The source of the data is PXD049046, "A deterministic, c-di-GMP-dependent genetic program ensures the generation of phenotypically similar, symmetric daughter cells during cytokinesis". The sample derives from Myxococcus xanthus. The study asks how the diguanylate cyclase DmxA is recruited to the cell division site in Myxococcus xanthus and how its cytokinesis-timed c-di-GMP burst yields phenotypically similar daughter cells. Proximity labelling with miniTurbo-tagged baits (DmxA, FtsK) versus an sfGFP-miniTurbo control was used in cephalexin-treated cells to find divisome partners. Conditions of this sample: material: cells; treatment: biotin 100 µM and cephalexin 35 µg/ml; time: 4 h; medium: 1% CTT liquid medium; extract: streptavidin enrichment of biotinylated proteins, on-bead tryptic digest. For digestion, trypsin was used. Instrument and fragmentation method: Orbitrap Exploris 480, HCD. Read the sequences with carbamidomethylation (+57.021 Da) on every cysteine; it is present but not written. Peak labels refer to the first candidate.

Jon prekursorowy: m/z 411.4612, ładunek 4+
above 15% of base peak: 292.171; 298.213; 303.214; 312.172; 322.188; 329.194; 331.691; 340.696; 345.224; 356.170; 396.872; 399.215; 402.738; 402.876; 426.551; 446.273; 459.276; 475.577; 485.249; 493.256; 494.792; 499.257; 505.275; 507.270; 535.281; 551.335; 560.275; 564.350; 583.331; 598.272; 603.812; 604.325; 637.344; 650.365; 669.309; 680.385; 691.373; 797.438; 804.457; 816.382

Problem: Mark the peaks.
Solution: 292.171 (y5++), 331.691 (y6-H2O++), 340.696 (y6++), 345.224 (y3+), 356.170 (int(FAH)), 402.876 (y12+++), 426.551 (y13+++), 446.273 (y4+), 475.577 (y14+++), 499.257 (y15+++), 535.281 (y11++), 583.331 (y5+), 603.812 (y12++), 680.385 (y6+), 816.382 (b9+)

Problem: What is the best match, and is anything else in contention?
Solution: {"FAFAHGGGAFPHTLGR": "secure"}

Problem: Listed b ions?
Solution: b9.

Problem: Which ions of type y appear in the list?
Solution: y3, y4, y5, y6, y11, y12, y13, y14 and y15.